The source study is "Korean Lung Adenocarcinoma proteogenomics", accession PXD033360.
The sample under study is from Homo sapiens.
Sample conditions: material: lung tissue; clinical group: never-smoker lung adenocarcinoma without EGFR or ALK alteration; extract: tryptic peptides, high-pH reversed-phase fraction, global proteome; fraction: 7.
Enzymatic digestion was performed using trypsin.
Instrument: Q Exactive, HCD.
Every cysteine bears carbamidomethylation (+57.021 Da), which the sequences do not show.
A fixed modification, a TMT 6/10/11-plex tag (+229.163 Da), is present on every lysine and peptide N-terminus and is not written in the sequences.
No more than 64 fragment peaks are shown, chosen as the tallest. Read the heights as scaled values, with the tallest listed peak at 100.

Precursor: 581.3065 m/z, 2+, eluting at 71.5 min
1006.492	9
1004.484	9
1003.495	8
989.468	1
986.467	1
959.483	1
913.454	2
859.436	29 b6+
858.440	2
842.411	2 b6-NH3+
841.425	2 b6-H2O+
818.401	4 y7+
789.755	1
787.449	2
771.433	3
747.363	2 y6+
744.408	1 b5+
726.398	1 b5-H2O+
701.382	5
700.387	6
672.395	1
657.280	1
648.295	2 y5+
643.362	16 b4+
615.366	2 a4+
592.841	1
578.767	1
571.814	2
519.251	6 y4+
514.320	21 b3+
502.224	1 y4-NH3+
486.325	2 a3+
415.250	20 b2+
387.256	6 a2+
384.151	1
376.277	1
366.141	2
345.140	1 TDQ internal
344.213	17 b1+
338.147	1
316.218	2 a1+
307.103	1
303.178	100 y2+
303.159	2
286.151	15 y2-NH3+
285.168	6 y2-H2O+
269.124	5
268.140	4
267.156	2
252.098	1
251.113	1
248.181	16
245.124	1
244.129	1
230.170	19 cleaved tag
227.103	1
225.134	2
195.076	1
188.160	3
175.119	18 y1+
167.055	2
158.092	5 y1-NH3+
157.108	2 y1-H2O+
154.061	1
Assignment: NAVETDQR
Assignment confidence: secure
Modifications: only the fixed ones | Calculated monoisotopic mass: 1160.5989 Da | Intensity explained: 74% | Taxon: Homo sapiens | Neutral mass: 1160.598 Da | Residues the ladder does not order: none